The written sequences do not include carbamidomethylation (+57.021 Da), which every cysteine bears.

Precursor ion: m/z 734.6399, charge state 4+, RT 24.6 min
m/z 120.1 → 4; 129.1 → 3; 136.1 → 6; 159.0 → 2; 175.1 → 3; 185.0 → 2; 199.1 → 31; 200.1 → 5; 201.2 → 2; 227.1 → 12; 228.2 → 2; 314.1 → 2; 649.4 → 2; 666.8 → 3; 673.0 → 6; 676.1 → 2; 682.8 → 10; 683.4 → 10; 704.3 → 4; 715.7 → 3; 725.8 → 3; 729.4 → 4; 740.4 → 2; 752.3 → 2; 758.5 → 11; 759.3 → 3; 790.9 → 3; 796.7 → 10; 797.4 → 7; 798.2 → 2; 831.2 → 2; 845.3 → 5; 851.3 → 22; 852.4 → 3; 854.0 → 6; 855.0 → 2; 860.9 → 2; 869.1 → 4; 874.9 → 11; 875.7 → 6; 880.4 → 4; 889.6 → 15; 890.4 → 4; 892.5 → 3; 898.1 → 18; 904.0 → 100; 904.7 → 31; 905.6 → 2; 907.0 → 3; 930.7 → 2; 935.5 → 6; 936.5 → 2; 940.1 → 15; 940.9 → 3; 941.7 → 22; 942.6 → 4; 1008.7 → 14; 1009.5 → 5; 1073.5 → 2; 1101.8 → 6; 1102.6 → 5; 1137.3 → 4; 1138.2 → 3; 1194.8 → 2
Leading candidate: ILSAYDAGEHTALNDQSLRPPVTPLTR, probability 0.99
Mass error: +3.6 ppm
Share of listed intensity explained: 64%
Backbone bonds with an ion: 14 of 26
Measured neutral mass: 2934.530 Da
Labelled peaks:
904.0  y25(3+)
199.1  a2
941.7  b18-H2O(2+) or y26(3+)
851.3  y23(3+)
898.1  y25-H2O(3+) or y25-NH3(3+)
940.1  y17(2+)
889.6  y16(2+)
1008.7  y18(2+)
227.1  b2
758.5  y21(3+)
874.9  y24(3+)
682.8  y12(2+)
797.4  y14(2+)
136.1  imm. Y
854.0  y15(2+)
1101.8  y20(2+)
1137.3  y21(2+)
175.1  y1
314.1  b3
1194.8  y22(2+)
740.4  y13(2+)

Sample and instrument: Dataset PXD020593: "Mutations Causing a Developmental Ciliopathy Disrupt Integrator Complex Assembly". Species in the dataset: Drosophila melanogaster and Homo sapiens. Sample details: strain: S2. Protein digestion was performed with trypsin. MS used: Orbitrap Fusion. Low-resolution MS/MS; allow 0.5 m/z on fragment masses.